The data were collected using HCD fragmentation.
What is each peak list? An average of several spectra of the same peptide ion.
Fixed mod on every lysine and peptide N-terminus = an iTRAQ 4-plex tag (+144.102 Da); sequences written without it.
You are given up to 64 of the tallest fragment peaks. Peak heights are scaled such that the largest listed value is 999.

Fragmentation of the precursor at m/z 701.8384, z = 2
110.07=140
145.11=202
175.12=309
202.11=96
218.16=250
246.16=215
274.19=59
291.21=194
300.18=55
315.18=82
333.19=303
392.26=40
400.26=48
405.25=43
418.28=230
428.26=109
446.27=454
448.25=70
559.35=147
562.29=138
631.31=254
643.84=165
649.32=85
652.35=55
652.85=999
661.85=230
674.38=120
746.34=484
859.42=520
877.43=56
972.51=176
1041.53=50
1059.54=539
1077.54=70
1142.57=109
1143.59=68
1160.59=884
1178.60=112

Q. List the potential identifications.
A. TSIIDS[Phospho]NSSVR [fairly confident, 90%]

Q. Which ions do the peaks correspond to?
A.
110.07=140 [?]
145.11=202 [tag ion]
175.12=309 [y1]
202.11=96 [?]
218.16=250 [a1]
246.16=215 [b1]
274.19=59 [y2]
291.21=194 [?]
300.18=55 [?]
315.18=82 [b2-H2O]
333.19=303 [b2]
392.26=40 [?]
400.26=48 [?]
405.25=43 [?]
418.28=230 [a3]
428.26=109 [b3-H2O]
446.27=454 [b3]
448.25=70 [y4]
559.35=147 [b4]
562.29=138 [y5]
631.31=254 [y6-H3PO4]
643.84=165 [?]
649.32=85 [?]
652.35=55 [?]
652.85=999 [p-H3PO4++]
661.85=230 [?]
674.38=120 [b5]
746.34=484 [y7-H3PO4]
859.42=520 [y8-H3PO4]
877.43=56 [?]
972.51=176 [y9-H3PO4]
1041.53=50 [?]
1059.54=539 [y10-H3PO4]
1077.54=70 [?]
1142.57=109 [?]
1143.59=68 [?]
1160.59=884 [?]
1178.60=112 [?]

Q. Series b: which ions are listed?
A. b1, b2, b3, b4 and b5.

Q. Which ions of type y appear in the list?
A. y1, y2, y4 and y5.

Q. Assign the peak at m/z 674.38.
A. m/z 674.38 is b5: the first 5 residues (TSIID), charge 1+.